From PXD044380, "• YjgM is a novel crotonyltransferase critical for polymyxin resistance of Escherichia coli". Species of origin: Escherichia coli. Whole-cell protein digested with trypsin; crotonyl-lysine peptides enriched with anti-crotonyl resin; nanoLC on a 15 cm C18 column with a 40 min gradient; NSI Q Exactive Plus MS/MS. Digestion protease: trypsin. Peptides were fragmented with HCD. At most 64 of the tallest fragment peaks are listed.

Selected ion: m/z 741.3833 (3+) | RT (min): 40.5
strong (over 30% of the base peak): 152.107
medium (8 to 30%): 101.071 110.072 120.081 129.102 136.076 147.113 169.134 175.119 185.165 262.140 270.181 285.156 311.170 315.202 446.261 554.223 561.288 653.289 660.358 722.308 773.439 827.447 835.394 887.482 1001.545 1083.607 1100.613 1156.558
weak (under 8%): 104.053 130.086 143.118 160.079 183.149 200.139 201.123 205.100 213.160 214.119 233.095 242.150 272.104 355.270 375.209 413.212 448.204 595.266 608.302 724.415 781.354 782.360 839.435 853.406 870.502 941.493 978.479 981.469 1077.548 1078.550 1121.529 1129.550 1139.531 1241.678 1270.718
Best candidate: SAEHEVSLQSAK[Crotonyl]NIVDAIDK
Certainty: 0.99
Not ruled out: -
Mass error: +2.4 ppm | Matched intensity: 35% | Backbone bonds with an ion: 12 of 19 | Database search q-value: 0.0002 | Protein: D-alanine--D-alanine ligase A (ddlA, P0A6J9) | Taxon: Escherichia coli | Neutral mass: 2221.128 Da
Peak identities: 101.071 = imm(Q), 110.072 = imm(H), 129.102 = y1-H2O, 130.086 = y1-NH3, 147.113 = y1, 262.140 = y2, 446.261 = y4, 554.223 = b5, 561.288 = y5, 653.289 = b6, 660.358 = y6, 722.308 = b7-H2O, 773.439 = y7, 835.394 = b8-H2O, 853.406 = b8, 887.482 = y8, 981.469 = b9, 1083.607 = y9, 1121.529 = b11-H2O, 1139.531 = b11, 1241.678 = y11